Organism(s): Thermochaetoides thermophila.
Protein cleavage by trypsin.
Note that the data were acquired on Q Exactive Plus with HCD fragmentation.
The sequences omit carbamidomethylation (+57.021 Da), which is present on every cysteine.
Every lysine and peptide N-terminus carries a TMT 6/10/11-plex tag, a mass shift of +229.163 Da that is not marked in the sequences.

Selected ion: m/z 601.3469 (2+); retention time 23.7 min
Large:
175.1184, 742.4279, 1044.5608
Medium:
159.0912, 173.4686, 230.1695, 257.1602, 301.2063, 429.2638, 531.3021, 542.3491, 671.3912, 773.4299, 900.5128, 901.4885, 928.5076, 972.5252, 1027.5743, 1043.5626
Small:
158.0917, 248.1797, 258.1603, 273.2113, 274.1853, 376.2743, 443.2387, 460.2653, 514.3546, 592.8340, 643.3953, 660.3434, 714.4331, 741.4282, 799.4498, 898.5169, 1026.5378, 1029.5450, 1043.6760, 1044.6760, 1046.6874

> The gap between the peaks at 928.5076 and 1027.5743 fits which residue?
Gap of 99.0667 observed, consistent with residue mass 99.0684 for valine (V).

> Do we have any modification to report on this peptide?
No, none.

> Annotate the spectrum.
y1 +R at 175.1184 | y2 +V at 274.1853 | y3 +W at 460.2653 | y4 +A at 531.3021 | y5 +E at 660.3434 | y6 +L at 773.4299 | y7 +Q at 901.4885 | b1 +A at 301.2063 | b2 +Q at 429.2638 | b3 +L at 542.3491 | b4 +E at 671.3912 | b5 +A at 742.4279 | b6 +W at 928.5076 | b7 +V at 1027.5743 | y1-NH3 at 158.0917 | y2-NH3 at 257.1602 | y3-NH3 at 443.2387 | a1 at 273.2113 | a3 at 514.3546 | a4 at 643.3953 | a5 at 714.4331 | a6 at 900.5128 | p-NH3(2+) at 592.8340 | imm. W at 159.0912 | tag ion at 230.1695

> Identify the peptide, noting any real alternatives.
- AQLEAWVR 0.99

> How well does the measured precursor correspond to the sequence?
That is an error of -2.1 ppm, since the calculated m/z is 601.3482.

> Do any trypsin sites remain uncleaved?
No missed sites.

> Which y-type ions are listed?
y1, y2, y3, y4, y5, y6 and y7.

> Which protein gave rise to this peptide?
pyridoxal 5'-phosphate synthase (CTHT_0032540, G0S578, Chaetomium thermophilum), residues 198 to 205.